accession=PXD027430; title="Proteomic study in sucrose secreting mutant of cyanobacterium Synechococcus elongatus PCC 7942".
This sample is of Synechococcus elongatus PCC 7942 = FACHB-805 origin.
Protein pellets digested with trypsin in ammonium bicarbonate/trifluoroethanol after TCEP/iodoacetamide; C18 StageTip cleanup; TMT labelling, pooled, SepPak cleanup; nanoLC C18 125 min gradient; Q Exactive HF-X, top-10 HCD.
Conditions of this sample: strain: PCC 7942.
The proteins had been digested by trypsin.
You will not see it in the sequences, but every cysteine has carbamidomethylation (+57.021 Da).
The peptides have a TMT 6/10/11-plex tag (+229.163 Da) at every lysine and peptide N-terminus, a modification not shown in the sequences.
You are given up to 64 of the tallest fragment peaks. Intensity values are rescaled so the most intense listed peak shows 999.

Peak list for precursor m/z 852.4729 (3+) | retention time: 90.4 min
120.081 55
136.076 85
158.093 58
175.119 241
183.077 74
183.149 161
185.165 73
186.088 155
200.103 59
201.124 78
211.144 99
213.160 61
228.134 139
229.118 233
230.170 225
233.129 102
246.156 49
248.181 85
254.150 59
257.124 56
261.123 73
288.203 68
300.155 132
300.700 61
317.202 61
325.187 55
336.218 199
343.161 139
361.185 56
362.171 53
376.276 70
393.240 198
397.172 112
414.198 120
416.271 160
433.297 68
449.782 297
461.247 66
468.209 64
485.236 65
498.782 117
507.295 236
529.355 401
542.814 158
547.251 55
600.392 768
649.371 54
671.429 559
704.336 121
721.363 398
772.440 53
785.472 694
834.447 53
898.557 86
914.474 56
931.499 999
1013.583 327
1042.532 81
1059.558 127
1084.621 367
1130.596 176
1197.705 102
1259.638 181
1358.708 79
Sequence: SVLAANLDALVEAQPLPYTNAR (99%)
Mods: only the fixed ones
Elemental formula: C111[13C]4H188N29[15N]O35
Explained intensity: 80%
From protein: Thiol:disulfide interchange protein TxlA (txlA, P35088)
Position in protein: 137-158
Neutral mass: 2554.397 Da
Peak labels: 931.499 y8; 600.392 b4; 785.472 b6; 671.429 b5; 529.355 b3; 721.363 y6; 1084.621 b9; 1013.583 b8; 175.119 y1; 229.118 internal LD; 230.170 intact tag; 1259.638 y11; 1130.596 y10; 183.149 internal PL-CO; 416.271 b2; 186.088 internal AN; 343.161 internal NLD; 228.134 internal NL; 300.155 internal LDA; 1059.558 y9; 704.336 y6-NH3; 414.198 internal ANLD; 233.129 internal PY-CO; 1197.705 b10; 211.144 internal PL; 898.557 b7; 136.076 immonium Y; 1042.532 y9-NH3; 1358.708 y12; 201.124 internal LD-CO; 261.123 internal PY; 185.165 internal VL-CO; 461.247 y4; 317.202 b1; 213.160 internal VL; 200.103 internal AQ; 158.093 y1-NH3; 914.474 y8-NH3; 361.185 y6++; 257.124 internal AAN; 547.251 internal PYTNA; 834.447 y7; 362.171 internal PYT; 246.156 y2